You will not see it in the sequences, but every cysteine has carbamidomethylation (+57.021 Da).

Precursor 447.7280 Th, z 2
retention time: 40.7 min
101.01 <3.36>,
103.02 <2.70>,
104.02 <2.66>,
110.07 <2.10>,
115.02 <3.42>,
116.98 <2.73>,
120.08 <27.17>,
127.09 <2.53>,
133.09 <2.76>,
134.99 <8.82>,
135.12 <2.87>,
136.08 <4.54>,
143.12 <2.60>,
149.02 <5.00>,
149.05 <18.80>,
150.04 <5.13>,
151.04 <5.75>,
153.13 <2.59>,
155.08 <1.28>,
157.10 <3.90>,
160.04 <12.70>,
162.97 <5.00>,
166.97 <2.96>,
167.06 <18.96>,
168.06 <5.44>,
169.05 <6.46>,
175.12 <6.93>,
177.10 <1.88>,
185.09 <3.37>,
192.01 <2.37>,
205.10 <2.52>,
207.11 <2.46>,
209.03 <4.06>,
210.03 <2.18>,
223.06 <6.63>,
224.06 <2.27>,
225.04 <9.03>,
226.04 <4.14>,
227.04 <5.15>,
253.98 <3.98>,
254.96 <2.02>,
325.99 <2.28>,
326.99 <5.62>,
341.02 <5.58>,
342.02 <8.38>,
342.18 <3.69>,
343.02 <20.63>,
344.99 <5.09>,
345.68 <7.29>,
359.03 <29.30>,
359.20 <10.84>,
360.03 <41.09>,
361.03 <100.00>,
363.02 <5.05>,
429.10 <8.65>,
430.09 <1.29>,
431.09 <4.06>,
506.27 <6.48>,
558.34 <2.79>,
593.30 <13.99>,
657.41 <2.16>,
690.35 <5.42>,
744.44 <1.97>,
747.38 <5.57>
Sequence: FGPSFPSR, 0.99
Formula: C42H59N11O11
Intensity explained: 18%
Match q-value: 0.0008
Source protein: Bromodomain adjacent to zinc finger domain protein 1A (Baz1a, O88379)
Measured neutral mass: 893.441 Da
Residues whose order the peaks leave open: P6-S7
Fragment annotation: y1 = 175.12; y3 = 359.20; y4 = 506.27; y5 = 593.30; y6 = 690.35; y6^2+ = 345.68; y7 = 747.38; b2 = 205.10; y3-NH3 = 342.18; a2 = 177.10; immonium F = 120.08

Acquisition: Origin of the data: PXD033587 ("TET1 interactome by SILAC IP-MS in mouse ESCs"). The origin of the sample is Mus musculus. The sample: material: embryonic stem cells; silac mix: Tet1 FLAG IP (light) vs empty vector IP (heavy). The peptides result from digestion with trypsin. The spectra come from LTQ Orbitrap Velos, and fragmentation was by HCD.